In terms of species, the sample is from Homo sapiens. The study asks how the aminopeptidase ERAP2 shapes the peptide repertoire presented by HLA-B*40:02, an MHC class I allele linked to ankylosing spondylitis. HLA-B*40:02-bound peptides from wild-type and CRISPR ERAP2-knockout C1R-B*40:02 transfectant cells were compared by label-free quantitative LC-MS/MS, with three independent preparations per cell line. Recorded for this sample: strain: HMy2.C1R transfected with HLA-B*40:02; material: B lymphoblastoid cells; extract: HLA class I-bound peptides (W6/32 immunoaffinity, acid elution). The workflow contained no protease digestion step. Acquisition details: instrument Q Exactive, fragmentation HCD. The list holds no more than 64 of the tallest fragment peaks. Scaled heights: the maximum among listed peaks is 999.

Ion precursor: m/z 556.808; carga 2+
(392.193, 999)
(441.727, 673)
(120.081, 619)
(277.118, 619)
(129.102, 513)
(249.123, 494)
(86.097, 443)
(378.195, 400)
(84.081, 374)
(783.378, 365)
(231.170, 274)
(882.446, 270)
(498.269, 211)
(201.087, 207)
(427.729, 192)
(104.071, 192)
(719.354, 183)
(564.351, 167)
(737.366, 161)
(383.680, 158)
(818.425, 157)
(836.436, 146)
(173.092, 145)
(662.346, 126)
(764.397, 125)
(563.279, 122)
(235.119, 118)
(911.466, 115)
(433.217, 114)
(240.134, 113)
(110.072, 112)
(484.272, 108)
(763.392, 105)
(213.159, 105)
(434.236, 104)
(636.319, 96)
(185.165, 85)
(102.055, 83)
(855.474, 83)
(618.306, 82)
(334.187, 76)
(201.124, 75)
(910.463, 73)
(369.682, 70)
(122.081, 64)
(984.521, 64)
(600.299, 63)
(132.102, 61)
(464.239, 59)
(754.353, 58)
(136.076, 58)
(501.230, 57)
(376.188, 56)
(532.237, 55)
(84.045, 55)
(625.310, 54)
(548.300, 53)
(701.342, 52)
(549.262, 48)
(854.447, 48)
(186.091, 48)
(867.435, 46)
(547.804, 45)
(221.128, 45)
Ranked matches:
1. KEYQPHVIV, 99%
Modifications: none; Chemical formula: C52H81N13O14; Calculated monoisotopic mass: 1111.6026 Da; Backbone bonds with an ion: 6 of 8; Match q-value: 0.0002; Species: Homo sapiens; Neutral mass: 1111.601 Da; Residues the ladder does not order: Y3-Q4, P5-H6
Fragment assignments:
y2 +IV	231.170
y5 +PHV	564.351
y7 +YQ	855.474
y8 +E	984.521
b4	549.262
b6 +PH	783.378
b6++	392.193
b7 +V	882.446
b7++	441.727
b8++ +I	498.269
y2-H2O	213.159
b2-H2O	240.134
b4-NH3	532.237
b6-NH3++	383.680
b7-NH3++	433.217
a7	854.447
parent-H2O++	547.804
parent-NH3++	548.300
int PHV	334.187
E-H2O immonium	84.045
K-NH3 immonium	84.081
L/I immonium	86.097
E immonium	102.055
H immonium	110.072
Y immonium	136.076
Probably mixed in: AEFTVETRSA (2+, m/z 555.78): b2 201.087, y4 434.236, y5 563.279, y6 662.346, y7 763.392, y8 910.463